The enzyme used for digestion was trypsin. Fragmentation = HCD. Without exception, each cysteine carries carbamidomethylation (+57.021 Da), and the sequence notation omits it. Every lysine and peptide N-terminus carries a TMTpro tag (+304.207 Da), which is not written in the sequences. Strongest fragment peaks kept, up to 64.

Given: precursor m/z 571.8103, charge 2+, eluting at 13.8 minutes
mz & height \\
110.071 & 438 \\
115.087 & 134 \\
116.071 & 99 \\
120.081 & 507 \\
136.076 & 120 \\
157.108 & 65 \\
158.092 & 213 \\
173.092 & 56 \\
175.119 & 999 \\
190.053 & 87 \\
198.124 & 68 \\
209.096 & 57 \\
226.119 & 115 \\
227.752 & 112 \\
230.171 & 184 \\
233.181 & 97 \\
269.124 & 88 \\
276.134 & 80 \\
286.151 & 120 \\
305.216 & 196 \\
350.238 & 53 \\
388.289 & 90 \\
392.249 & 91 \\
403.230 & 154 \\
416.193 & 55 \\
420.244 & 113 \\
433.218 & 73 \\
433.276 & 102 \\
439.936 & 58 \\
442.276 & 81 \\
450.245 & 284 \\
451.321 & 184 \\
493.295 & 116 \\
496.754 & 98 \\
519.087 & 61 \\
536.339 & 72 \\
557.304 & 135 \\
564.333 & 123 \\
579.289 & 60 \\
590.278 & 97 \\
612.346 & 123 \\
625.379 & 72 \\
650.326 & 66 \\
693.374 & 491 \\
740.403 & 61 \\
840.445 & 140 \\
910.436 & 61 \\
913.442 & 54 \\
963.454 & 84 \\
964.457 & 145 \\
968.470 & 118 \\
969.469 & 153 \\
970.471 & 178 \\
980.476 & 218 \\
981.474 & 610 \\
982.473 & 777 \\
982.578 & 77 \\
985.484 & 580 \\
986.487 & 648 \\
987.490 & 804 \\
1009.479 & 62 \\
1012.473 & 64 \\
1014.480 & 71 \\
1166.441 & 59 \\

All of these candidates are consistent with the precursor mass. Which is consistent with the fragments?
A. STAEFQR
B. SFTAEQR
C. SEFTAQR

A, i.e. STAEFQR. Matching the b and y ions to the spectrum gives 9 for A, 3 for B and 3 for C.

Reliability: very strong, 99%
Matched peaks:
120.081,immonium F
157.108,y(1)-H2O
158.092,y(1)-NH3
175.119,y(1)
286.151,y(2)-NH3
305.216,cleaved tag
392.249,b(1)
433.218,y(3)-NH3
450.245,y(3)
493.295,b(2)
536.339,a(3)
564.333,b(3)
579.289,y(4)
650.326,y(5)
693.374,b(4)
840.445,b(5)